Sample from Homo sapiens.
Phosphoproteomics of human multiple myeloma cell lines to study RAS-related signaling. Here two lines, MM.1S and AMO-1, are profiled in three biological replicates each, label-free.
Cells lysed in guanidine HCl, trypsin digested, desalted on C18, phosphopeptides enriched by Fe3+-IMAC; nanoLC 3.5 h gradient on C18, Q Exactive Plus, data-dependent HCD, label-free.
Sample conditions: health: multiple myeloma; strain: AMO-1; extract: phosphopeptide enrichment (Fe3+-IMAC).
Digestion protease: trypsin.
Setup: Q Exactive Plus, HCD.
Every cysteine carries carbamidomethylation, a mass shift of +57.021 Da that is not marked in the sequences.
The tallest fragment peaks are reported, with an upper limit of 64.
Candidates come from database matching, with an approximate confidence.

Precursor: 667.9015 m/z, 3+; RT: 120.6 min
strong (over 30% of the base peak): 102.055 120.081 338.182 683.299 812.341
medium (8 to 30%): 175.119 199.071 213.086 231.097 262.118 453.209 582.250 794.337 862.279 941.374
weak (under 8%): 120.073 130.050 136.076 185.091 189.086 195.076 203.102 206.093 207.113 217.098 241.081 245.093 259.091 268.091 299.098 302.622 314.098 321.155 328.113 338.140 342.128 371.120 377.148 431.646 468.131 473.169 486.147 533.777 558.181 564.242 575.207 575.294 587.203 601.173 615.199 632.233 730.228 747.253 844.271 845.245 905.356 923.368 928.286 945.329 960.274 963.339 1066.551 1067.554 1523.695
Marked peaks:
175.119 y1 +R
338.182 y2 +Y
453.209 y3 +D
582.250 y4 +E
683.299 y5 +T
812.341 y6 +E
262.118 b2 +FN
377.148 b3 +D
321.155 y2-NH3
564.242 y4-H2O
794.337 y6-H2O
923.368 y7-H2O
245.093 b2-NH3
575.207 b5-H3PO4
632.233 b6-H3PO4
747.253 b7-H3PO4
862.279 b8-H3PO4
963.339 b9-H3PO4
203.102 internal TE-CO
213.086 internal TE-H2O
231.097 internal TE
241.081 internal EE-H2O
259.091 internal EE
102.055 E immonium
120.081 F immonium
136.076 Y immonium
ID: FNDS[Phospho]EGDDTEETEDYR
Probability: 0.99
Calculated mass: 2000.6797 Da
Matched intensity: 80%
Cleavages seen: 8 of 15
Protein: Bcl-2-associated transcription factor 1 (BCLAF1, Q9NYF8)
Taxon: Homo sapiens
Measured neutral mass: 2000.683 Da
Order taken from the database: F1-N2, S4-E10